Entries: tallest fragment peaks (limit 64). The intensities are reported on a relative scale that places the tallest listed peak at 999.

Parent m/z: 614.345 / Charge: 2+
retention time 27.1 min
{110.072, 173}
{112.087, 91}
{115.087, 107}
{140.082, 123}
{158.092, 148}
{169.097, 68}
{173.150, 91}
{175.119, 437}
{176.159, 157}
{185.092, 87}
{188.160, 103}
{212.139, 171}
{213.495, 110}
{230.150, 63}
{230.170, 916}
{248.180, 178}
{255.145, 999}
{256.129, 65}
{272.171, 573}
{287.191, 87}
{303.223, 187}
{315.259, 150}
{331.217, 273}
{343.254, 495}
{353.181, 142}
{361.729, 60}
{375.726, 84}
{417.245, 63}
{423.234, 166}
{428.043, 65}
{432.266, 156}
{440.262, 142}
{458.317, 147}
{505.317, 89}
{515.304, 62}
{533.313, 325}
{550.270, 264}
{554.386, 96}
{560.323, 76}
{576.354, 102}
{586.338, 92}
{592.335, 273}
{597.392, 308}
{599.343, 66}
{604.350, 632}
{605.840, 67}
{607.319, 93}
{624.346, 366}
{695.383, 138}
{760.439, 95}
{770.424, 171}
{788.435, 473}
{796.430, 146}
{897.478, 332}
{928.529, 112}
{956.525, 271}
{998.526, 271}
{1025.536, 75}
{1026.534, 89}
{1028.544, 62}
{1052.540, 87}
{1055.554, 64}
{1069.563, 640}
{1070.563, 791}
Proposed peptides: {"[TMT6plex]-TTTAPSPAPR": 0.99}
Modifications: a TMT 6/10/11-plex tag on the N-terminus
Matched intensity: 59%
Cleavages seen: 7 of 9
Organism: Equus caballus
Order taken from the database: P5-S6, P7-A8
Peak identities:
{110.072, 173} = ?
{112.087, 91} = imm. R-NH3
{115.087, 107} = ?
{140.082, 123} = ?
{158.092, 148} = y1-NH3
{169.097, 68} = int AP
{173.150, 91} = ?
{175.119, 437} = y1
{176.159, 157} = ?
{185.092, 87} = int PS
{188.160, 103} = ?
{212.139, 171} = ?
{213.495, 110} = ?
{230.150, 63} = ?
{230.170, 916} = whole tag
{248.180, 178} = ?
{255.145, 999} = y2-NH3
{256.129, 65} = int APS
{272.171, 573} = y2
{287.191, 87} = ?
{303.223, 187} = a1
{315.259, 150} = ?
{331.217, 273} = b1
{343.254, 495} = ?
{353.181, 142} = int APSP
{361.729, 60} = ?
{375.726, 84} = ?
{417.245, 63} = ?
{423.234, 166} = y4-NH3
{428.043, 65} = ?
{432.266, 156} = b2
{440.262, 142} = y4
{458.317, 147} = ?
{505.317, 89} = a3
{515.304, 62} = b3-H2O
{533.313, 325} = b3
{550.270, 264} = ?
{554.386, 96} = ?
{560.323, 76} = ?
{576.354, 102} = a4
{586.338, 92} = b4-H2O
{592.335, 273} = ?
{597.392, 308} = ?
{599.343, 66} = ?
{604.350, 632} = b4
{605.840, 67} = prec-NH3²⁺
{607.319, 93} = y6-NH3
{624.346, 366} = y6
{695.383, 138} = y7
{760.439, 95} = a6
{770.424, 171} = b6-H2O
{788.435, 473} = b6
{796.430, 146} = y8
{897.478, 332} = y9
{928.529, 112} = a8
{956.525, 271} = b8
{998.526, 271} = ?
{1025.536, 75} = ?
{1026.534, 89} = ?
{1028.544, 62} = ?
{1052.540, 87} = ?
{1055.554, 64} = ?
{1069.563, 640} = ?
{1070.563, 791} = ?

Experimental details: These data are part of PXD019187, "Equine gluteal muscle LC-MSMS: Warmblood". organism=Equus caballus. Conditions of this sample: strain: Warmblood; material: gluteus medius muscle; mixed groups: myofibrillar myopathy and control horses in one TMT10 set; extract: RIPA buffer protein extract, tryptic peptides. Proteins were digested with trypsin. Acquired on Q Exactive HF.